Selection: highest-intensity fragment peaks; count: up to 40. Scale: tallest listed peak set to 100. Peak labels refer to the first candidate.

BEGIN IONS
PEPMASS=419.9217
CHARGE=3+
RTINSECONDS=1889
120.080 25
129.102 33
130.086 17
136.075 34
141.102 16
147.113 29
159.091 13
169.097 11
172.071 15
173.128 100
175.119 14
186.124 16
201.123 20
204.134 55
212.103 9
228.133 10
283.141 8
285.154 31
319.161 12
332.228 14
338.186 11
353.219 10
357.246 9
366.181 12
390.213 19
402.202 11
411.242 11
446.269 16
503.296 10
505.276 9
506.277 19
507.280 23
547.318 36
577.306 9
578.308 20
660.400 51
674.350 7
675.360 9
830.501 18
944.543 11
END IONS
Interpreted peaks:
ion	m/z
y1 +K	147.113
y2 +K(+57.02)	332.228
y3 +N	446.269
y4 +T	547.318
y5 +L	660.400
y7 +GI	830.501
y8 +N	944.543
b2 +SL	201.123
y1-18	129.102
y1-17	130.086
a2	173.128
internal ING	285.154
Assignment: SLINGILTNK(+57.02)K (75%)

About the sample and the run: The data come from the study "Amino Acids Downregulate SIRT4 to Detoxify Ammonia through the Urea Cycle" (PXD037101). The analysed material came from Mus musculus. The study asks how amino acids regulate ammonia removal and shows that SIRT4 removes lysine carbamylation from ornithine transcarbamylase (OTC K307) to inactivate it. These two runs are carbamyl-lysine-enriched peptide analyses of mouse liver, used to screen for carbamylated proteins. FASP digestion with trypsin, immunoaffinity enrichment of carbamyl-lysine peptides with a pan-anti-carbamyl lysine antibody, desalting; nanoLC C18 reversed-phase on an Orbitrap Fusion Lumos, data-dependent acquisition with HCD fragmentation. Sample conditions: material: liver; extract: carbamyl-lysine peptide immunoenrichment. Proteolysis was carried out with trypsin. Spectra were acquired by HCD fragmentation; the instrument was Orbitrap Fusion Lumos.